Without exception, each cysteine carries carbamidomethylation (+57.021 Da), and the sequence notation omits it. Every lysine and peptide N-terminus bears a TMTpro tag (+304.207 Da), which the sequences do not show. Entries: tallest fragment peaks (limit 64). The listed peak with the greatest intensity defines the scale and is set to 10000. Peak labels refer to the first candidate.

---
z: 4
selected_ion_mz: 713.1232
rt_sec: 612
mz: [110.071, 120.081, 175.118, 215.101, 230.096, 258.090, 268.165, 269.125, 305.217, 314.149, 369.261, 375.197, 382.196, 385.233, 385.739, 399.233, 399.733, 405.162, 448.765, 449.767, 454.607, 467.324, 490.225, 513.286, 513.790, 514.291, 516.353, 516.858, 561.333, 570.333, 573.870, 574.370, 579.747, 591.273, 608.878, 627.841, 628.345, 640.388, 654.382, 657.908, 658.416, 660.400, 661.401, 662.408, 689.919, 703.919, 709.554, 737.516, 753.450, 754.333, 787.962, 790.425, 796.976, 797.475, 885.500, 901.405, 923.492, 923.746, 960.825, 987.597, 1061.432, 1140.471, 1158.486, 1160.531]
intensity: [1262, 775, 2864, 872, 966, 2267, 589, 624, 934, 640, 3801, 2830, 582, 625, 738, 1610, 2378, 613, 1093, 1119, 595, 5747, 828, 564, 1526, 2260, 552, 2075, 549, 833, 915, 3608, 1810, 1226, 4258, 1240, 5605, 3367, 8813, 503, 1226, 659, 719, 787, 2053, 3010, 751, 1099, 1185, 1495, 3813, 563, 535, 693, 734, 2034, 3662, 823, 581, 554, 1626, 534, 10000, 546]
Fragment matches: 175.118 [y1], 375.197 [y3], 490.225 [y4], 591.273 [y5], 754.333 [y6], 901.405 [y7], 1061.432 [y8], 1158.486 [y9], 579.747 [y9^2+], 737.516 [b1], 369.261 [b1^2+], 467.324 [b3^2+], 516.858 [b4^2+], 574.370 [b5^2+], 654.382 [b6^2+], 703.919 [b7^2+], 753.450 [b8^2+], 796.976 [b9^2+], 1140.471 [y9-H2O], 787.962 [b9-H2O^2+], 215.101 [int VD], 230.096 [int PC-CO], 258.090 [int PC], 405.162 [int PCF], 120.081 [immonium F], 305.217 [cleaved tag], 797.475 [b9^2+ 13C]
Best match: KPVVDCVVSVPCFYTDAER
Assignment confidence: 0.99
Next best: -
Elemental formula: C114[13C]14H203N27[15N]4O37S2; Share of listed intensity explained: 58%; Cleavages seen: 16 of 18; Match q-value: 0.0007; Taxon: Homo sapiens; Neutral mass: 2848.464 Da

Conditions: The biological material was derived from Homo sapiens. Experimental condition: run type: fraction series; material: spinal cord tissue; extract: high-pH reversed-phase peptide fraction; fraction: 06. The proteins underwent trypsin digestion. Instrument and fragmentation method: Orbitrap Astral, HCD.